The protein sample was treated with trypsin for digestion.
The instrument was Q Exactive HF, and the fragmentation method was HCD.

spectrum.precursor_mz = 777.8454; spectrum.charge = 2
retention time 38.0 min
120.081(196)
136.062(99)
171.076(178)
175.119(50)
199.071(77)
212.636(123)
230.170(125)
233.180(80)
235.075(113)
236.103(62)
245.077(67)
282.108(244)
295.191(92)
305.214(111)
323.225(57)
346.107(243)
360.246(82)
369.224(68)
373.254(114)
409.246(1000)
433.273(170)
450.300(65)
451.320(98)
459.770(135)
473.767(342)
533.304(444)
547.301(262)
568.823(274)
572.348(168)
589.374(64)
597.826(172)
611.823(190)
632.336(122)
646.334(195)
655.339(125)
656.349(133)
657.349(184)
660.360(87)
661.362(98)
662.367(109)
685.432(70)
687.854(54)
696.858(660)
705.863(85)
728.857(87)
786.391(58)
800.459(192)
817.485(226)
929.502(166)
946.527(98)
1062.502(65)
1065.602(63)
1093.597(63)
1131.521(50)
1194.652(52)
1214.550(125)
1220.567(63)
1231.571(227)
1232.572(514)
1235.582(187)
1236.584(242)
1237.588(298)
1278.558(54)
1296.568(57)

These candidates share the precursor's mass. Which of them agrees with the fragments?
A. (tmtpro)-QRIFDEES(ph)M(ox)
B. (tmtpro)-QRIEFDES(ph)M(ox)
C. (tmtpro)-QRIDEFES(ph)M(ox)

C, namely (tmtpro)-QRIDEFES(ph)M(ox). Matched b and y ions per candidate: 5 for A, 5 for B and 9 for C.

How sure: 0.99
Peak labels: 433.273 [b1], 589.374 [b2], 817.485 [b4], 409.246 [b4 2+], 946.527 [b5], 473.767 [b5 2+], 1093.597 [b6], 547.301 [b6 2+], 611.823 [b7 2+], 235.075 [y2-H3PO4], 572.348 [b2-NH3], 685.432 [b3-NH3], 800.459 [b4-NH3], 929.502 [b5-NH3], 646.334 [b8-H3PO4 2+], 1065.602 [a6], 728.857 [precursor-H3PO4 2+], 120.081 [F immonium], 305.214 [intact tag]